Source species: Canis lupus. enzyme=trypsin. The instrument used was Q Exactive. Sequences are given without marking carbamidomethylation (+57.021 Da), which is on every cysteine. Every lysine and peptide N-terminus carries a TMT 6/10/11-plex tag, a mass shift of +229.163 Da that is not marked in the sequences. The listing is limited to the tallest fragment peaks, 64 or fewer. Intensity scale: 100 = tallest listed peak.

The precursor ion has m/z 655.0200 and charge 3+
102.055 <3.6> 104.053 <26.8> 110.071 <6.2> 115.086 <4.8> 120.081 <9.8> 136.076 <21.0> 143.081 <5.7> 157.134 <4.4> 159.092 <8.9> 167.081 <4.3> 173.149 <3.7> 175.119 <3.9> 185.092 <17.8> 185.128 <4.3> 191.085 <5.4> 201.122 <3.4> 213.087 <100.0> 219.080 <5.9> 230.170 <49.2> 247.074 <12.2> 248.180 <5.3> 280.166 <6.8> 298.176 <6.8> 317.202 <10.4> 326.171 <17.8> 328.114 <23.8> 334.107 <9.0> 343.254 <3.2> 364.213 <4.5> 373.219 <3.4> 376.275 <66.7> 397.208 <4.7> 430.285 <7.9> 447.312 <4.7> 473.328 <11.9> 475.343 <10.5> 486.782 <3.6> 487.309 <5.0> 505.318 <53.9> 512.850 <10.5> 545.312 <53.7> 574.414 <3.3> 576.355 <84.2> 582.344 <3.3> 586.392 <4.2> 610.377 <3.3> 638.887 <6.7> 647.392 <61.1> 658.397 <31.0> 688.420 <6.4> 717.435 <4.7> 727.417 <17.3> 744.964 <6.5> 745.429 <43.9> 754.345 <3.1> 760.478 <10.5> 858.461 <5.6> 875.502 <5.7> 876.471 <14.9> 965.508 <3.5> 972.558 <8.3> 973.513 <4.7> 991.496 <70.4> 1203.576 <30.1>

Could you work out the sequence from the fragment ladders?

Precursor record: m/z 655.0200 | charge 3+ | neutral mass 1962.038 Da.

y ions: C-terminus first, starting mass water plus a proton (19.018):
y1 376.275: +357.257 = K(+229.16)
y2 505.318: +129.043 = E
y3 576.355: +71.037 = A
y4 647.392: +71.037 = A
y5 760.478: +113.086 = L/I
y6 875.502: +115.024 = D
y7 972.558: +97.056 = P
End of the y ladder to MH+: 990.49 = a stretch of undetermined residues

For the b series, read from the N-terminus and start from a proton (1.007):
b1 317.202: +316.195 = S with the terminal +229.16
b2 430.285: +113.083 = L/I
b3 545.312: +115.027 = D
b4 658.397: +113.085 = L/I
b5 745.429: +87.032 = S
b6 876.471: +131.042 = M
b7 991.496: +115.025 = D
b9 1203.576: +212.080 = perhaps D + P (order unknown)

The peptide in the match is SLDLSMDPDLAAEK, at 1962.039 Da by calculation. The ladders do not distinguish L from I.

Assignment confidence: near certain, 99%
Peak identities:
Imm-E: 102.06
Imm-M: 104.05
int(AA-CO): 115.09
int(AA): 143.08
int(LA-CO): 157.13
int(DP-CO): 185.09
int(LA): 185.13
int(SM-CO): 191.09
int(LS): 201.12
int(DP): 213.09
int(SM): 219.08
intact tag: 230.17
int(MD): 247.07
y3-NH3²⁺: 280.17
b1: 317.20
int(PDL): 326.17
int(DPD): 328.11
int(SMD): 334.11
y1: 376.28
int(PDLA): 397.21
b2: 430.29
y7²⁺: 486.78
y2-H2O: 487.31
y2: 505.32
b3: 545.31
y3: 576.36
y4: 647.39
b4: 658.40
a5: 717.44
b5-H2O: 727.42
b5: 745.43
y5: 760.48
b6-H2O: 858.46
y6: 875.50
b6: 876.47
y7: 972.56
b7: 991.50
b9: 1203.58